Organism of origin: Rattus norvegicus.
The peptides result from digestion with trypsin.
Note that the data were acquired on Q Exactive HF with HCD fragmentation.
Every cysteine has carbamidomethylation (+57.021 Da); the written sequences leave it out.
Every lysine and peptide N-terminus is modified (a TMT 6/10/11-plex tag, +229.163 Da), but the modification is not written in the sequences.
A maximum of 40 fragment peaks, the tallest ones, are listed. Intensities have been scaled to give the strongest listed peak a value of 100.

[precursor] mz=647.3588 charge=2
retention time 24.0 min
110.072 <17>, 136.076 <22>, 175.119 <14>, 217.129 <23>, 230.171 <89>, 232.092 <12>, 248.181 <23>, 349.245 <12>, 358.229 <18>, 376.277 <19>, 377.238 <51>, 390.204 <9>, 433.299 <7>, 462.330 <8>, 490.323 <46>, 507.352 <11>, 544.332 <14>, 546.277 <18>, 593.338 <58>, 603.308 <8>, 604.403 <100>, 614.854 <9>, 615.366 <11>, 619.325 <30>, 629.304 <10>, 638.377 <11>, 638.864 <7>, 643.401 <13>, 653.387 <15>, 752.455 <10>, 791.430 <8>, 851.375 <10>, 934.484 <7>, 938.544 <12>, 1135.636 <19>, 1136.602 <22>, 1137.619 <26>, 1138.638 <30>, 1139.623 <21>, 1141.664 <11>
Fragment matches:
376.28	y1
791.43	y5
390.20	b1
230.17	tag ion
Candidate: CLGPTCK, 50%; or CLPSACK, 35%
More than one sequence is compatible with the scan.